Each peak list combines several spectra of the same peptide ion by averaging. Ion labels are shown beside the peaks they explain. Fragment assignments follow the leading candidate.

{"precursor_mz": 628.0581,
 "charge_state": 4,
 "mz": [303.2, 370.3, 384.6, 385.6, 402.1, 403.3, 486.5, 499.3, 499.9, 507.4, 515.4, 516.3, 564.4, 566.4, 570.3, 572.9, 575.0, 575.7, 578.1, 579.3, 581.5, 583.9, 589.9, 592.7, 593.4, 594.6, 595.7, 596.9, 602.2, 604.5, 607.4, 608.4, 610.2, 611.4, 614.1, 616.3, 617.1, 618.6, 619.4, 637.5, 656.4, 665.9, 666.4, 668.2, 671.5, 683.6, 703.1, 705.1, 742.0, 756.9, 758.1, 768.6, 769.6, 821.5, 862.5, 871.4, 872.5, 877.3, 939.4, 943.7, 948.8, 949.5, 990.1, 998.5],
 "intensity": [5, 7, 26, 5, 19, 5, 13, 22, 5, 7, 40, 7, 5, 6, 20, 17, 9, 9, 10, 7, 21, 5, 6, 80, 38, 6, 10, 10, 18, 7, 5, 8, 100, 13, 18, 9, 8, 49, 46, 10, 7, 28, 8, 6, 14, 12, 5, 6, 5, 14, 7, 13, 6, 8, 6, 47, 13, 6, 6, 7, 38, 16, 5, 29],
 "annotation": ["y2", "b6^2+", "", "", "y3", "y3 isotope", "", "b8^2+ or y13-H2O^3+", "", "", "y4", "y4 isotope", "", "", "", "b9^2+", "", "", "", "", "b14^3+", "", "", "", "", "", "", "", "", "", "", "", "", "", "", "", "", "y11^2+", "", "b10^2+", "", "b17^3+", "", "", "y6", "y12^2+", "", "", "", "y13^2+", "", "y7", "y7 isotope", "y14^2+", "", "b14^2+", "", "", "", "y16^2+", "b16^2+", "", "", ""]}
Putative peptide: HVHSYDEEFEKPNEPGVIVQR (confident)
Elemental formula: C111H165N31O36
Calculated mass: 2508.2034 Da
Intensity explained: 38%

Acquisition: Taxon: Schizosaccharomyces pombe. The data were collected using CID fragmentation. Expect fragment mass errors of up to 0.5 m/z.